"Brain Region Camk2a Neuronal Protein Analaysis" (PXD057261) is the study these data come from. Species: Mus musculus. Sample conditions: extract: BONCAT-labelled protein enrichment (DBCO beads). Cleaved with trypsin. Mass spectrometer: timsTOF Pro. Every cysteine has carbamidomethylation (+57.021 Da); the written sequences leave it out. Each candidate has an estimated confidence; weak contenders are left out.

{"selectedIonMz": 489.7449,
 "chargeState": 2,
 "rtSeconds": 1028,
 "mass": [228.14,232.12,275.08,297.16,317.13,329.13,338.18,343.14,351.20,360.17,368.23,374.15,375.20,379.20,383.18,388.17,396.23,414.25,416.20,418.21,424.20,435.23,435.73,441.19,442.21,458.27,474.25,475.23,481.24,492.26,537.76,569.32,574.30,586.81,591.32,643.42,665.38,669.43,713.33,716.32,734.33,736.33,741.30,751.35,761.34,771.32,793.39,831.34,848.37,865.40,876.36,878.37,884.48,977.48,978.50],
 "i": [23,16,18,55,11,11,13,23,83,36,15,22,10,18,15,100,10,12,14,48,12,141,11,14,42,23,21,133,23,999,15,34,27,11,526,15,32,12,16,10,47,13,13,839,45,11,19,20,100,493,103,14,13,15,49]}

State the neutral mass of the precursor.
The expression (m/z − 1.00728) × 2 evaluates to 977.475 Da.

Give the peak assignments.
338.18 → y2
435.23 → y3
492.26 → y4
591.32 → y5
751.35 → y6
865.40 → y7
388.17 → b3
418.21 → y3-NH3
475.23 → y4-NH3
574.30 → y5-NH3
734.33 → y6-NH3
848.37 → y7-NH3
360.17 → a3
317.13 → int. CVG
374.15 → int. NCV

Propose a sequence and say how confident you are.
LNCVGPYR (secure)

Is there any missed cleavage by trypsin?
None present.

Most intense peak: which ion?
The peak at m/z 492.26 comes from y4, that is, the last 4 residues (GPYR), charge 1+.

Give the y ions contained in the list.
y2, y3, y4, y5, y6 and y7.